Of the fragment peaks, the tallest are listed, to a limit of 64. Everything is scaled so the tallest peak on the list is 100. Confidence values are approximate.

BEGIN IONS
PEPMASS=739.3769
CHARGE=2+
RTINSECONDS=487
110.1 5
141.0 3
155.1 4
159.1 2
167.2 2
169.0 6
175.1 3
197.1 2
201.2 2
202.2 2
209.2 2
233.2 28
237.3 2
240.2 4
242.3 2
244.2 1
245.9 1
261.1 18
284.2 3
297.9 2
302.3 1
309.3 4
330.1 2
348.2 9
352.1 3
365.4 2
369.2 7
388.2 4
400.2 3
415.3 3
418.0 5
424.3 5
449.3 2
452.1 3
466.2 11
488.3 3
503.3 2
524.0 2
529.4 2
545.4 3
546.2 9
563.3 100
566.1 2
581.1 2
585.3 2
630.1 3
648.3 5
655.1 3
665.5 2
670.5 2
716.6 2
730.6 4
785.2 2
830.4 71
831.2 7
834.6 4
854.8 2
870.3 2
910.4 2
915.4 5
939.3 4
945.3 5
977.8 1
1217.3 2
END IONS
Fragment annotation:
| m/z | ion |
|---|---|
| 175.1 | y(1) |
| 369.2 | y(3) |
| 466.2 | y(4) |
| 563.3 | y(5) |
| 830.4 | y(8) |
| 261.1 | b(2) |
| 348.2 | b(3) |
| 648.3 | b(6) |
| 915.4 | b(9) |
| 449.3 | y(4)-NH3 |
| 545.4 | y(5)-H2O |
| 546.2 | y(5)-NH3 |
| 330.1 | b(3)-H2O |
| 233.2 | a(2) |
| 831.2 | y(8) iso1 |
Best candidate: M[+15.9949]ISNADPGIPPPPR
Probability: 0.99
Mods: oxidation on M1
Elemental formula: C64H104N18O20S
Calculated monoisotopic mass: 1476.7395 Da
Intensity explained: 68%
Bond coverage: 7 of 13
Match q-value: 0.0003
Neutral mass: 1476.739 Da

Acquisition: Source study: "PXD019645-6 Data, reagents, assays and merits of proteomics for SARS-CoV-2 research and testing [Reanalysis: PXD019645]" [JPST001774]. Enzymatic digestion was performed using trypsin. The instrument used was Orbitrap Fusion Lumos. Fragment tolerance: 0.5 m/z.